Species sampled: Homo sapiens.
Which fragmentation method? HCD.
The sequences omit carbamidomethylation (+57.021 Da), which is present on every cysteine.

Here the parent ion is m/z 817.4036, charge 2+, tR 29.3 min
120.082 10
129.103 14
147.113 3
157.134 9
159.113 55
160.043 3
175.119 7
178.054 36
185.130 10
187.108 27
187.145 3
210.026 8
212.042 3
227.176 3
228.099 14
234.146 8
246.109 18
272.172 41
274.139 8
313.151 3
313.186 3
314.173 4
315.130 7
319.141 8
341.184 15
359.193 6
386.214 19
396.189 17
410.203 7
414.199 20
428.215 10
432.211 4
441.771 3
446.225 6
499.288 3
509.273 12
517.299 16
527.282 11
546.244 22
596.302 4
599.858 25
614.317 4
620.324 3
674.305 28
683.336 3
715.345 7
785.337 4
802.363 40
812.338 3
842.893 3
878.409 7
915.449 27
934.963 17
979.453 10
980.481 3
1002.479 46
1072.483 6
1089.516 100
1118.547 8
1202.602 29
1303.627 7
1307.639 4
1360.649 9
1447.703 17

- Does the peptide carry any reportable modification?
  None to report.

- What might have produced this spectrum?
  SVSGTLSSLQQCNPR, 99%

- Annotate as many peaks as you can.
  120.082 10 ?
129.103 14 ?
147.113 3 ?
157.134 9 ?
159.113 55 a2
160.043 3 ?
175.119 7 y1
178.054 36 ?
185.130 10 ?
187.108 27 b2
187.145 3 ?
210.026 8 ?
212.042 3 ?
227.176 3 ?
228.099 14 int. SGT-H2O
234.146 8 ?
246.109 18 int. SGT
272.172 41 y2
274.139 8 b3
313.151 3 b4-H2O
313.186 3 ?
314.173 4 ?
315.130 7 ?
319.141 8 ?
341.184 15 ?
359.193 6 int. SGTL
386.214 19 y3
396.189 17 ?
410.203 7 ?
414.199 20 b5-H2O
428.215 10 ?
432.211 4 b5
441.771 3 ?
446.225 6 ?
499.288 3 ?
509.273 12 ?
517.299 16 ?
527.282 11 b6-H2O
546.244 22 y4
596.302 4 ?
599.858 25 ?
614.317 4 b7-H2O
620.324 3 ?
674.305 28 y5
683.336 3 ?
715.345 7 y13-H2O^2
785.337 4 y6-NH3
802.363 40 y6
812.338 3 ?
842.893 3 ?
878.409 7 ?
915.449 27 y7
934.963 17 ?
979.453 10 ?
980.481 3 ?
1002.479 46 y8
1072.483 6 y9-NH3
1089.516 100 y9
1118.547 8 ?
1202.602 29 y10
1303.627 7 y11
1307.639 4 ?
1360.649 9 y12
1447.703 17 y13

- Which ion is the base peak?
  m/z 1089.516 = y9; the last 9 residues (SSLQQCNPR), charge 1+.

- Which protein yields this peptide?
  TOM1-like protein 2 (TOM1L2, Q6ZVM7), residues 367 to 381.